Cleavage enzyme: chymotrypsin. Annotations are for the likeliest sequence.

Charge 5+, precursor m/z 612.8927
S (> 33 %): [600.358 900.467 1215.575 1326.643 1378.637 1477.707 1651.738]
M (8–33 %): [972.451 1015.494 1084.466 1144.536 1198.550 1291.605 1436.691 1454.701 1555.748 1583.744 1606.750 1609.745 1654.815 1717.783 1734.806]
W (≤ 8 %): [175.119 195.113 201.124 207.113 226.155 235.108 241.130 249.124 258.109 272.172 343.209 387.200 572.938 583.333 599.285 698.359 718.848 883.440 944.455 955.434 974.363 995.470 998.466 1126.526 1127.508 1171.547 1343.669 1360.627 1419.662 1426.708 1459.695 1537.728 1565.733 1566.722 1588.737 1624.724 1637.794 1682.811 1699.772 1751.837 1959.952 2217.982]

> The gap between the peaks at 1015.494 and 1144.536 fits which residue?
The gap amounts to 129.042; the matching residue is glutamate (E) at residue mass 129.043.

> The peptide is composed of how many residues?
Length: 26 residues.

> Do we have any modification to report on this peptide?
No modifications to list.

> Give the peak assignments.
- y12, 1378.637
- b11, 1326.643
- y8, 900.467
- y5, 600.358
- y13, 1477.707
- y11, 1291.605
- y14, 1606.750
- b13, 1583.744
- b12, 1454.701
- b12-H2O, 1436.691
- y10, 1144.536
- b10, 1198.550
- y9, 1015.494
- b8, 972.451
- a14, 1654.815
- y15, 1734.806
- y15-NH3, 1717.783
- a13, 1555.748
- b9-NH3, 1084.466
- internal PK, 226.155
- internal SF-CO, 207.113
- b14, 1682.811
- y14-H2O, 1588.737
- y6-NH3, 698.359
- y12-H2O, 1360.627
- y9-NH3, 998.466
- y8-NH3, 883.440
- y3, 343.209
- y10-H2O, 1126.526
- y5-NH3, 583.333
- y10-NH3, 1127.508
- y2, 272.172
- a12, 1426.708
- b15-H2O, 1751.837
- b13-NH3, 1566.722
- b12-H2O 2+, 718.848
- internal QE, 258.109
- y1, 175.119
- b2-NH3, 241.130
- b13-H2O, 1565.733
- internal SF, 235.108
- y13-H2O, 1459.695
- b3, 387.200
- a8, 944.455
- y17, 1959.952

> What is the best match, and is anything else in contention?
{"TRENREGEEPKQEVSFEDGQDTRAPR": "98%"}

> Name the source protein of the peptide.
Hyaluronan/mRNA-binding protein domain-containing protein (vig-1, H2KYR1), residues 129 to 154.

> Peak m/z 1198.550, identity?
Peak at m/z 1198.550, assigned b10: the first 10 residues (TRENREGEEP), charge 1+.

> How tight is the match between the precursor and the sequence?
theoretical_mz=612.8931; error=-0.7 ppm.